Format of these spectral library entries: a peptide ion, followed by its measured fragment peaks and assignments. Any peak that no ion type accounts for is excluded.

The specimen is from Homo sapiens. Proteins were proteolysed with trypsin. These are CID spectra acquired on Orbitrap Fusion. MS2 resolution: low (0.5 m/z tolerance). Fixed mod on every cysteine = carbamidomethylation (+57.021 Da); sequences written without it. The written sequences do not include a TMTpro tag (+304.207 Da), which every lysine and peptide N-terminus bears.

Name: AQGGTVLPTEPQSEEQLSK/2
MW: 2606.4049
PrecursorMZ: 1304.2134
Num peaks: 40
451.29 5 y1
504.42 3 b2
538.39 8 y2
618.38 3 b4
651.50 3 y3
701.44 3 b5-H2O
719.45 10 b5
720.52 3 b5 13C
779.50 5 y4
800.51 10 b6-H2O
818.45 34 b6
819.39 4 b6 13C
903.63 3 a7
908.55 6 y5
913.57 5 b7-H2O
931.56 80 b7
932.53 12 b7 13C
1124.61 8 y7
1129.74 5 b9
1230.73 3 a10
1240.83 6 b10-H2O
1258.75 31 b10
1259.76 7 b10 13C
1331.71 3 y9-H2O
1349.77 54 y9
1350.76 10 y9 13C
1460.80 3 y10-H2O
1478.71 7 y10
1483.70 3 b12
1579.82 3 y11
1580.74 3 y11 13C
1658.91 7 y12-H2O
1676.86 100 y12
1677.84 36 y12 13C
1771.90 3 y13-H2O
1789.93 23 y13
1790.94 8 y13 13C
1828.96 3 b15
1889.04 4 y14
1956.96 3 b16
Estimated confidence: 99%

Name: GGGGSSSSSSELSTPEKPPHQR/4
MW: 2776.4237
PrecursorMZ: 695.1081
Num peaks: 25
317.80 10 y5^2+
532.27 8 y11^3+
583.97 15 b11-H2O^2+
603.92 8 y13^3+
620.40 16 b5
633.31 14 y14^3+
634.32 43 y5
635.44 18 y5 13C
646.84 86 y8^2+
649.36 10 b12^2+
707.44 14 b6
741.08 100 y10^2+
776.48 8 b7-H2O
794.39 12 b7
797.67 57 y11^2+
826.04 13 b20^3+
862.22 34 y12^2+
868.65 19 b21^3+
881.45 12 b8
905.74 32 y13^2+
949.33 32 y14^2+
968.50 12 b9
992.82 19 y15^2+
1072.76 14 b17^2+
1184.57 9 b11
Estimated confidence: 99%

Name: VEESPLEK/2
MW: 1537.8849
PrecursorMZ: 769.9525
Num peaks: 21
376.21 13 a1
404.28 62 b1
451.33 72 y1
533.35 32 b2
580.38 25 y2
662.34 72 b3
663.23 14 b3 13C
749.35 82 b4
750.40 16 b4 13C
761.00 100 parent-H2O^2+
790.53 63 y4
791.50 19 y4 13C
877.55 70 y5
878.59 19 y5 13C
959.61 28 b6
1006.57 30 y6
1088.65 61 b7
1089.65 23 b7 13C
1117.70 18 y7-H2O
1135.66 74 y7
1136.55 23 y7 13C
Estimated confidence: 99%

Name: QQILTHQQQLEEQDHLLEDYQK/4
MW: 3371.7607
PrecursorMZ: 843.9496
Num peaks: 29
451.33 21 y1
562.41 11 y2-NH3
577.51 15 b7^2+
579.43 19 y2
641.47 9 b8^2+
675.49 13 y8^2+
705.48 19 b9^2+
721.38 70 b15^3+
742.51 25 y3
743.47 13 y3 13C
759.05 57 b16^3+
762.03 11 b10^2+
787.56 10 b4
796.82 74 b17^3+ or y10^2+
826.62 18 b11^2+
857.53 16 y4
858.48 11 y4 13C
878.13 100 b19^3+
888.61 7 b5
891.11 10 b12^2+
926.22 10 y12^2+
932.44 39 b20^3+
986.56 22 y5
987.52 14 y5 13C
1012.78 39 b14^2+
1081.36 11 b15^2+
1099.65 29 y6
1100.63 13 y6 13C
1212.80 7 y7
Estimated confidence: 99%

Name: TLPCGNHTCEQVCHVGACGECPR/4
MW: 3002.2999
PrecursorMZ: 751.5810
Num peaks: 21
519.42 20 b2
520.52 8 b2 13C
542.91 11 b7^2+
593.49 12 b8^2+
618.23 7 y5
651.98 22 y11^2+
667.11 58 b14^3+
700.09 34 b15^3+
743.04 55 b17^3+
778.26 12 y6
779.34 7 y6 13C
802.04 21 b11^2+
849.32 10 y7
851.59 40 b12^2+
906.38 100 y8
907.40 47 y8 13C
931.65 41 b13^2+
947.56 9 b6
960.61 23 y16^2+
1005.47 25 y9
1006.44 11 y9 13C
Estimated confidence: 99%